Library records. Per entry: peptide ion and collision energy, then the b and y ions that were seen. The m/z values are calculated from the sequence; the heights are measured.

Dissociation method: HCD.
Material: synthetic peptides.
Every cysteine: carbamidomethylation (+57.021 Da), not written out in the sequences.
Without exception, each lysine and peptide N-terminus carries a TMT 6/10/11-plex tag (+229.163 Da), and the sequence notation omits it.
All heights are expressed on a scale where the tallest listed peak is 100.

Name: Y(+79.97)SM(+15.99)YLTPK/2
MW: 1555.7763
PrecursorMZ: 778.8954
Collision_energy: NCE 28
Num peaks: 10
376.276 10 y1
473.328 100 y2
560.232 5 b2
574.376 26 y3
687.460 9 y4
707.267 5 b3
850.524 5 y5
870.331 5 b4
983.415 10 b5
1084.462 11 b6

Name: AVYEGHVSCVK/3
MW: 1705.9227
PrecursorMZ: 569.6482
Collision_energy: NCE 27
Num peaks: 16
376.276 26 y1
411.241 2 y5^2
443.735 100 b6^2
475.344 12 y2
479.771 8 y6^2
493.269 52 b7^2
508.281 12 y7^2
536.785 25 b8^2
616.800 10 b9^2
635.375 19 y3
666.334 4 b10^2
692.382 11 b4
722.407 74 y4
749.403 18 b5
821.475 20 y5
886.462 7 b6

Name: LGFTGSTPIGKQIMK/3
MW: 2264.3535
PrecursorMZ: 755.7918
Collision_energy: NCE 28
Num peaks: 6
343.254 50 b1
376.276 100 y1
581.873 50 y6^2
686.941 100 y8^2
759.458 50 b11^2
962.061 50 y14^2

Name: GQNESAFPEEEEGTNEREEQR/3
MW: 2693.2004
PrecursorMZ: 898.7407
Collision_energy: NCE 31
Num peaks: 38
175.119 31 y1
287.192 6 b1
303.178 100 y2
359.186 36 y5^2
415.250 10 b2
423.707 4 y6^2
432.220 18 y3
480.728 3 y7^2
529.293 8 b3
531.252 5 y8^2
559.763 76 y9^2
561.263 8 y4
624.284 36 y10^2
658.336 24 b4
688.805 32 y11^2
717.364 4 y5
745.368 14 b5
753.327 31 y12^2
816.405 56 b6
866.374 26 y14^2
939.909 9 y15^2
963.473 88 b7
975.427 5 y16^2
1018.943 33 y17^2
1067.480 8 b17^2
1083.464 6 y18^2
1118.518 12 y9
1132.001 19 b18^2
1140.486 12 y19^2
1189.569 18 b9
1196.522 92 b19^2
1204.515 5 y20^2
1247.561 5 y10
1260.552 33 b20^2
1318.611 13 b10
1447.654 12 b11
1576.696 14 b12
1977.851 3 b16

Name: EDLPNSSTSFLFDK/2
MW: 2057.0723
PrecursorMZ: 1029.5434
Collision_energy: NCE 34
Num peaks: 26
359.213 13 b1
376.276 64 y1
474.240 100 b2
491.303 13 y2
587.324 51 b3
638.371 16 y3
684.377 3 b4
736.385 4 y11^2
751.455 11 y4
792.927 1 y12^2
798.419 6 b5
885.452 4 b6
898.524 6 y5
972.484 4 b7
985.556 7 y6
1073.531 3 b8
1086.603 5 y7
1160.563 3 b9
1173.635 4 y8
1260.667 3 y9
1307.632 3 b10
1374.710 2 y10
1420.716 2 b11
1471.763 13 y11
1584.847 3 y12
1682.811 3 b13

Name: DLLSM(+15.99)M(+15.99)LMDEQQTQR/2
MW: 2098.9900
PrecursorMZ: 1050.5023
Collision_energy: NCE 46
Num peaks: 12
175.119 21 y1
303.178 7 y2
345.197 100 b1
404.225 4 y3
458.281 40 b2
532.284 3 y4
571.365 25 b3
658.397 21 b4
660.342 8 y5
789.385 23 y6
805.433 2 b5
904.412 3 y7

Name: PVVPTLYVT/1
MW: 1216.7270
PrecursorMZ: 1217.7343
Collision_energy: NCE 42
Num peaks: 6
327.223 8 b1
426.291 100 b2
525.360 32 b3
622.413 1 b4
723.460 5 b5
836.544 1 b6